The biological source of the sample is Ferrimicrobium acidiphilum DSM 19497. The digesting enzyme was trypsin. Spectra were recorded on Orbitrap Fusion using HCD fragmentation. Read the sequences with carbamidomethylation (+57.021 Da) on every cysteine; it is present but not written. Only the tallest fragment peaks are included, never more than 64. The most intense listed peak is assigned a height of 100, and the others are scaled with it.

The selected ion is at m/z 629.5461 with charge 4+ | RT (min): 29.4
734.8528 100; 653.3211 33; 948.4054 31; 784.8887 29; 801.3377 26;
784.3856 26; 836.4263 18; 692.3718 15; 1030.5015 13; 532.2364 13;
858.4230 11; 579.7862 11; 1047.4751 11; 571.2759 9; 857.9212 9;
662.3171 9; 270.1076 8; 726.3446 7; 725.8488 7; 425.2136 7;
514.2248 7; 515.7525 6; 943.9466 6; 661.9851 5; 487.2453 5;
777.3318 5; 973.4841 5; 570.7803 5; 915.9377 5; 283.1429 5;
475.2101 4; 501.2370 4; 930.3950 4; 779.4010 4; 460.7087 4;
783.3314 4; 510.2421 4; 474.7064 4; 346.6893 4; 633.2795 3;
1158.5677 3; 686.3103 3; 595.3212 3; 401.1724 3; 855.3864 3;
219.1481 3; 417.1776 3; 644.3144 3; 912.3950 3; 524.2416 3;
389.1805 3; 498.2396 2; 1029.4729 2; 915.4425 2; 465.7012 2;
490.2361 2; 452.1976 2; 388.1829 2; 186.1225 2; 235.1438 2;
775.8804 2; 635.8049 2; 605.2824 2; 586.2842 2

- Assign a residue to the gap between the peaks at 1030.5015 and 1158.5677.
  The interval measures 128.0662 and matches glutamine (Q), residue mass 128.0586.

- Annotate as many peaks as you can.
  y3+ = 425.2136; y5+ = 595.3212; y6+ = 692.3718; y6++ = 346.6893; y7+ = 779.4010; y8+ = 836.4263; y9+ = 973.4841; y9++ = 487.2453; y10+ = 1030.5015; y10++ = 515.7525; y11+ = 1158.5677; y11++ = 579.7862; y12++ = 653.3211; y13++ = 734.8528; y13+++ = 490.2361; y14++ = 784.3856; y15++ = 857.9212; y16++ = 915.4425; y17++ = 943.9466; y18+++ = 661.9851; b2+ = 186.1225; b4+ = 388.1829; b6+ = 532.2364; b8+ = 686.3103; b9+ = 801.3377; b9++ = 401.1724; b10+ = 948.4054; b10++ = 474.7064; b11+ = 1047.4751; b11++ = 524.2416; b18++ = 912.3950; y11-H2O++ = 570.7803; y11-NH3++ = 571.2759; y12-H2O++ = 644.3144; y13-H2O++ = 725.8488; y13-NH3++ = 726.3446; y14-NH3++ = 775.8804; b3-H2O+ = 283.1429; b6-H2O+ = 514.2248; b9-H2O+ = 783.3314; b10-H2O+ = 930.3950; b10-H2O++ = 465.7012; b11-H2O+ = 1029.4729; internal PGD = 270.1076; internal PGDF = 417.1776; b10++ 13C = 475.2101; y18+++ 13C = 662.3171; y14++ 13C = 784.8887; y15++ 13C = 858.4230; y16++ 13C = 915.9377

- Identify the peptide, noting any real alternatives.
  GKDSGSPGDFVYFQGHGSPGIYSR
How sure: almost certain, 99%